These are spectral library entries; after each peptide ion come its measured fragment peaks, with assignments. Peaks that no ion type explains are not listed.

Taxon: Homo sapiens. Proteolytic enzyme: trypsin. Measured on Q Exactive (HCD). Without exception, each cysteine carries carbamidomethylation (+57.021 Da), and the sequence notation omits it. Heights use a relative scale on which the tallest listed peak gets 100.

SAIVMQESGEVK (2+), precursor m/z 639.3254
101.071 11 imm. Q
129.102 17 y1-H2O
130.086 9 y1-NH3
131.081 14 a2
159.076 23 b2
246.182 13 y2
272.160 66 b3
432.245 9 y4
519.271 37 y5
648.312 25 y6
759.350 20 y7-NH3
776.382 27 y7
907.418 100 y8
1006.491 77 y9
Estimated confidence: 99%

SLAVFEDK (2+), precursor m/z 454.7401
102.055 2 imm. E
120.081 10 imm. F
129.102 13 y1-H2O
130.086 4 y1-NH3
143.118 6 int(AV-CO)
147.113 7 y1
171.113 5 int(AV)
173.128 100 a2
201.123 28 b2
219.149 2 int(VF-CO)
244.128 2 y2-H2O
245.114 1 y2-NH3
247.144 2 int(VF)
249.122 2 int(FE-CO)
262.140 22 y2
272.160 8 b3
277.119 6 int(FE)
318.181 5 int(AVF)
373.172 10 y3-H2O
391.182 8 y3
392.143 9 int(FED)
447.227 2 int(AVFE)
491.214 1 int(VFED)
520.239 1 y4-H2O
538.250 27 y4
637.319 12 y5
708.356 39 y6
Estimated confidence: 99%